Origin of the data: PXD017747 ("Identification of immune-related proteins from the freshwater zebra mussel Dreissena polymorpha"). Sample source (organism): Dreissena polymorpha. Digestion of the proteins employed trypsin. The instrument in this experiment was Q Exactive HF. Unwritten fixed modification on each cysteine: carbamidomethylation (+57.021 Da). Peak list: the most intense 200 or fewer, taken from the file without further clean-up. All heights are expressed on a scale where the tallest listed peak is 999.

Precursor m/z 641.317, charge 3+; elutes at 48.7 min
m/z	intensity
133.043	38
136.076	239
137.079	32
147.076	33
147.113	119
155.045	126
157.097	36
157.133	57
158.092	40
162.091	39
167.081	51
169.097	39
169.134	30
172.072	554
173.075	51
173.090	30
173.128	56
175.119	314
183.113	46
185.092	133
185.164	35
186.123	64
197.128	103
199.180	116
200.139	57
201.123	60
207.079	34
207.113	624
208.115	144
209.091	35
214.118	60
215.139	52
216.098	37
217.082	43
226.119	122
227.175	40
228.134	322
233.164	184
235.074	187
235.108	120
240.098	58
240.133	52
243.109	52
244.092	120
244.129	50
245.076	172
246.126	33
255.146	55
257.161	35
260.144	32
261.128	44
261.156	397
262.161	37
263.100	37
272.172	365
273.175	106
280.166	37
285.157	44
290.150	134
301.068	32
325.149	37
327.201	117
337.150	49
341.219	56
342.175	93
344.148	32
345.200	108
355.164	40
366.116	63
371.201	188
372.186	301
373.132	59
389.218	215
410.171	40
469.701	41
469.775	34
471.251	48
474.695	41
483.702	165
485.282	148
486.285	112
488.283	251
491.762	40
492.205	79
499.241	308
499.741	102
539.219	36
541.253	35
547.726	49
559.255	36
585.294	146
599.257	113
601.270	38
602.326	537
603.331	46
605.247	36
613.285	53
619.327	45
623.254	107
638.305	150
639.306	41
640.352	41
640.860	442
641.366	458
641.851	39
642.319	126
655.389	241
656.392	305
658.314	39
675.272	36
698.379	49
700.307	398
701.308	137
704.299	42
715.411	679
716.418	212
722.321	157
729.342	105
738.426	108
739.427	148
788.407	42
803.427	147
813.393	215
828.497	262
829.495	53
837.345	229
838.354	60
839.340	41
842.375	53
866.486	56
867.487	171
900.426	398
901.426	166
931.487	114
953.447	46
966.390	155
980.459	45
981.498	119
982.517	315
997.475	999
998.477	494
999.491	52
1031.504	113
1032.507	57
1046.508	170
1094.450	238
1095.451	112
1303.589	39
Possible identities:
* M(+15.99)SMKEVDEQLLNVQNK: 45%
* M(+15.99)SMKEVDEQILNVQNK: 45%
Leucine and isoleucine cannot be told apart here.
Precursor neutral mass: 1920.929 Da
Peak annotations (best match): y1 147.113, a2 207.079, b2 235.074, y2-NH3 244.129, y2 261.156, y2 13C 262.161, internal LNV 327.201, internal LLN 341.219, internal NVQ 342.175, internal EVD 344.148, b3 366.116, y3-NH3 372.186, y3 389.218, b7-H2O++ 410.171, y4-NH3 471.251, b8-H2O++ 474.695, b8++ 483.702, y4 488.283, b9-NH3++ 539.219, b9++ 547.726, b5-CH4SO 559.255, y5-NH3 585.294, y5 602.326, y5 13C 603.331, b5-H2O 605.247, b5 623.254, y6-NH3 698.379, y6 715.411, y6 13C 716.418, b6 722.321, y7 828.497, y7 13C 829.495, b7 837.345, b7 13C 838.354, b8 966.390, b9 1094.450, b9 13C 1095.451, b11-NH3 1303.589
Probably co-isolated: GNLPSITCTYR, charge 2, m/z 641.32; its peaks: b2 172.072, y1 175.119, b3 285.157, y4 599.257, y5 700.307, y6 813.393, y7 900.426, y8 997.475